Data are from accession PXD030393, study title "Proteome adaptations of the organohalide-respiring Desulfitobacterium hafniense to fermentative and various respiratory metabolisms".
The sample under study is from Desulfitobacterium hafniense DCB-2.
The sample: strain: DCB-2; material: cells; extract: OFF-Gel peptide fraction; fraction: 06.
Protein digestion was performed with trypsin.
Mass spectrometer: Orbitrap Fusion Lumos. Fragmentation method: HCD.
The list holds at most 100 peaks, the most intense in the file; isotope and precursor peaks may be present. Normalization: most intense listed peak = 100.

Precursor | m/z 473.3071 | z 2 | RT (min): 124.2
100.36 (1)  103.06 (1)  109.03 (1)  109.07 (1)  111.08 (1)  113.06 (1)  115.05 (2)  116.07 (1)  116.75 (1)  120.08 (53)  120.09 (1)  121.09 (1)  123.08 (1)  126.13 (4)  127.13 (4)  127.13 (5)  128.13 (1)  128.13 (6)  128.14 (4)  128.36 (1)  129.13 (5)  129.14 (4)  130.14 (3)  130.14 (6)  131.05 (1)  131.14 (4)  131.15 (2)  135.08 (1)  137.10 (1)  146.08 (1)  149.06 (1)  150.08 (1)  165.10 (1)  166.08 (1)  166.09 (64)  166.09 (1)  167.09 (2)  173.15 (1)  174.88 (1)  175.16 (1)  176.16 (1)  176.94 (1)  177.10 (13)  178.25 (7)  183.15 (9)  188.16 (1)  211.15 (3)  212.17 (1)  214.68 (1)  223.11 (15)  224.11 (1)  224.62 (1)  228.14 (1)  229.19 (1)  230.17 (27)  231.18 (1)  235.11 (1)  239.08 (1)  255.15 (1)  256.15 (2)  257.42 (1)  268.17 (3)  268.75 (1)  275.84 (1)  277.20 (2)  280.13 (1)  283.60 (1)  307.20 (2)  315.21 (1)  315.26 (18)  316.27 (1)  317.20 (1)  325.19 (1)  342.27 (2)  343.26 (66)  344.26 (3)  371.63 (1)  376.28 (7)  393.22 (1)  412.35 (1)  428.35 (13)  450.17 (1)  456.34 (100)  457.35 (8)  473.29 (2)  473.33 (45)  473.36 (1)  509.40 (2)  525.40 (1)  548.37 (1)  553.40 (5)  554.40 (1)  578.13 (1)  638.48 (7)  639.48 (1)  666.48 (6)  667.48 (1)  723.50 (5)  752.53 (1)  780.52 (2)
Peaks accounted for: 115.05 GG internal, 120.08 immonium F, 121.09 immonium F isotope, 126.13 reporter, 127.13 reporter, 127.13 reporter, 128.13 reporter, 128.13 reporter, 128.14 reporter, 129.13 reporter, 129.14 reporter, 130.14 reporter, 130.14 reporter, 131.14 reporter, 131.15 reporter, 166.09 y1, 167.09 y1 isotope, 183.15 IP-CO internal, 211.15 IP internal, 223.11 y2, 224.11 y2 isotope, 228.14 LGG internal, 230.17 cleaved tag, 231.18 cleaved tag isotope, 268.17 PLG internal, 280.13 y3, 315.26 a1, 316.27 a1 isotope, 325.19 PLGG internal, 343.26 b1, 344.26 b1 isotope, 393.22 y4, 428.35 a2, 456.34 b2, 457.35 b2 isotope, 525.40 a3, 553.40 b3, 554.40 b3 isotope, 638.48 a4, 639.48 a4 isotope, 666.48 b4, 667.48 b4 isotope, 723.50 b5, 752.53 a6, 780.52 b6
Possible identities:
1) (+229.16)-LIPLGGF [confident]
Precursor mass error: +10.4 ppm | Share of listed intensity explained: 80% | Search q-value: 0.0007 | Protein: Zinc metalloprotease (Dhaf_3701, B8FR30) | Organism: Desulfitobacterium hafniense | Residues the ladder does not order: none